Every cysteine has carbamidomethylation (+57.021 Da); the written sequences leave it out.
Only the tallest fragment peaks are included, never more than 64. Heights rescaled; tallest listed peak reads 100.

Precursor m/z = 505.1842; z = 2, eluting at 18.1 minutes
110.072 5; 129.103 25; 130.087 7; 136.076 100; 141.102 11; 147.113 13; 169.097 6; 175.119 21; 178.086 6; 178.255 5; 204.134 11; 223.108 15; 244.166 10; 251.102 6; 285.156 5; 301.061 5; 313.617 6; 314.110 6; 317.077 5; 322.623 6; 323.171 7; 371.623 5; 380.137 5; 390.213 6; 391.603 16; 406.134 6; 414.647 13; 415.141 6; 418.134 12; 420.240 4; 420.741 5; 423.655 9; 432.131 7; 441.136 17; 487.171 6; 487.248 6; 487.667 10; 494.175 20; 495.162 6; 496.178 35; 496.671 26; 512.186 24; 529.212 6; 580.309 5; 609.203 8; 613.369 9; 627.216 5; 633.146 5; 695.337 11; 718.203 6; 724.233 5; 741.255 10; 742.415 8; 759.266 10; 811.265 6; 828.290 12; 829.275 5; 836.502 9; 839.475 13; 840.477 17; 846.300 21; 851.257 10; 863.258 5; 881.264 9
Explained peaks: y1 +K 147.113, y5++ 322.623, y6 +D 759.266, y6++ 380.137, y7 +S 846.300, y7++ 423.655, b2 +YS 251.102, b5 +DD[Cation:Ca]N 633.146, b7 +MV 863.258, y1-H2O 129.103, y1-NH3 130.087, y5-NH3 627.216, y5-H2O++ 313.617, y5-NH3++ 314.110, y6-H2O 741.255, y6-NH3++ 371.623, y7-H2O 828.290, y7-NH3 829.275, y7-H2O++ 414.647, y7-NH3++ 415.141, a2 223.108, parent-H2O++ 496.178, parent-NH3++ 496.671, immonium Y 136.076
Best candidate: YSDDNMVK and a calcium ion in place of two protons (+37.947 Da), position not fixed by the fragments [fairly confident, 90%]
Protein match: Copper amine oxidase-like protein (Moth_2343, Q2RG10)

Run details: The sample derives from Moorella thermoacetica ATCC 39073. Peptides were produced with trypsin as the protease. Tandem mass spectra were obtained on Orbitrap Fusion Lumos by means of HCD fragmentation.